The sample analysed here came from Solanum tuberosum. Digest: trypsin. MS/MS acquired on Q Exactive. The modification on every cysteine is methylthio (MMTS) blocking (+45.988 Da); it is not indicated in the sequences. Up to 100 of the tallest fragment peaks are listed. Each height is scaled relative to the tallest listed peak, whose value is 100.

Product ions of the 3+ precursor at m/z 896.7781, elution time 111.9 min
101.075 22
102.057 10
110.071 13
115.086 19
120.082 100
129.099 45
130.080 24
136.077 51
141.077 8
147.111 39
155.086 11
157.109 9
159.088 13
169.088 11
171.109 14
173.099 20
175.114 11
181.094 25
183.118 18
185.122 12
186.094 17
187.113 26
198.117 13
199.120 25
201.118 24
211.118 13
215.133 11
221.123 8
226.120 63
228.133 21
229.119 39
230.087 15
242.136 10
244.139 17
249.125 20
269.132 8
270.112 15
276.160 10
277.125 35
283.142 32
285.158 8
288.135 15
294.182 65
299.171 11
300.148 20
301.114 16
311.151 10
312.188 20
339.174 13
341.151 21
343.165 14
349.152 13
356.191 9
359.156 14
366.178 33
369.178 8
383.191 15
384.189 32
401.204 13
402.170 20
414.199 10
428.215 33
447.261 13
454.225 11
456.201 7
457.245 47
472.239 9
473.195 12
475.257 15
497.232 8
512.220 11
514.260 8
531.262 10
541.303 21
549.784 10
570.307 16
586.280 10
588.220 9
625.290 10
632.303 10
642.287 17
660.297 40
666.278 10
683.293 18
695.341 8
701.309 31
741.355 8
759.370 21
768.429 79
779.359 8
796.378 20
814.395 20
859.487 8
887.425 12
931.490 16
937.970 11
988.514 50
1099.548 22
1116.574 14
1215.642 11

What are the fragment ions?
immonium F 120.082 | immonium Y 136.077 | y1 147.111 | b2 229.119 | internal PQG 283.142 | internal VQG 285.158 | y2 294.182 | internal AND 301.114 | internal QGY 349.152 | internal DATA 359.156 | b4-H2O 383.191 | internal PQGT 384.189 | b4 401.204 | internal ANDI 414.199 | b5-H2O 454.225 | y3 457.245 | b5 472.239 | internal YPTL 475.257 | y9-H2O++ 549.784 | b6 586.280 | internal PQGTFE 660.297 | b7-H2O 683.293 | b7 701.309 | y6 768.429 | b8-H2O 796.378 | b8 814.395 | y7 931.490 | y16++ 937.970 | y8 988.514 | y9-NH3 1099.548 | y9 1116.574 | y10 1215.642

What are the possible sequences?
IDATANDIPQGTFEVQGYPTLYFK
Match probability: 99%
Other contenders: n/a

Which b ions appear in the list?
b2, b4, b5, b6, b7 and b8.